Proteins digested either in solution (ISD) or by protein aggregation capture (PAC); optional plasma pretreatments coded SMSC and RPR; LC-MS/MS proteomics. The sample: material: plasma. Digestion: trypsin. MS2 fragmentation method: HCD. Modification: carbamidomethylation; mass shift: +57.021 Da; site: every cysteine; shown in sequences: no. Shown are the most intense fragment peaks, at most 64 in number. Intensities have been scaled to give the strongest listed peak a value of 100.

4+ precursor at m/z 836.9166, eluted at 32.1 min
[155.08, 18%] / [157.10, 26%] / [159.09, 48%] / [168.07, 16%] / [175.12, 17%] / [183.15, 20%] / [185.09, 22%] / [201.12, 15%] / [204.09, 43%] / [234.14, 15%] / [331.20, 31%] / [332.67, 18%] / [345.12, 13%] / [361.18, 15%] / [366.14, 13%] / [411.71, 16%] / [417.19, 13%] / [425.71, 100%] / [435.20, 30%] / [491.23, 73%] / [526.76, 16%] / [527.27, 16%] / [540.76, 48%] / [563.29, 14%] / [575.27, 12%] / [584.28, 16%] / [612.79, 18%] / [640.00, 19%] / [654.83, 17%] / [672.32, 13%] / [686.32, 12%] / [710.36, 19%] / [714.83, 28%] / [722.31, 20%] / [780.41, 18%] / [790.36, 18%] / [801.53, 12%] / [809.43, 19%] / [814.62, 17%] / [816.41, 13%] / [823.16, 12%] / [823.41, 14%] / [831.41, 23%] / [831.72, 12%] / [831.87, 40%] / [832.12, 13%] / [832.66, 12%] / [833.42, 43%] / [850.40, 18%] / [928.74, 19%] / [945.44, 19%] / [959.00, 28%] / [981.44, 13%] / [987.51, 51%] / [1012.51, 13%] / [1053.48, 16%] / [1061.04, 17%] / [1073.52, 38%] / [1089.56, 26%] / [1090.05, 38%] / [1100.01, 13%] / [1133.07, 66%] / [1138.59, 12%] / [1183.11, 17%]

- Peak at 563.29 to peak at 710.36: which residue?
  Peak-to-peak difference 147.07; matches phenylalanine (F), residue mass 147.07.

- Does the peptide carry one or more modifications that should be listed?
  Negative.

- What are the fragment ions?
  y3 = 435.20; y4 = 563.29; y5 = 710.36; y6 = 809.43; y9 = 1138.59; y15++ = 959.00; y16++ = 987.51; y17++ = 1061.04; y18++ = 1089.56; y19++ = 1133.07; b6++ = 332.67; b7++ = 361.18; b8 = 850.40; b8++ = 425.71; b9 = 981.44; b9++ = 491.23; b10++ = 540.76; b11++ = 584.28; b12++ = 612.79; b13++ = 686.32; b14++ = 714.83; b8-NH3++ = 417.19; b11-H2O++ = 575.27; precursor-NH3++++ = 832.66; int. GP = 155.08; y18++ isotope = 1090.05

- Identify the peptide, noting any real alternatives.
  KPDVSHGEMVSGFGPIYNYKDTIVFKCQK
How sure: 99%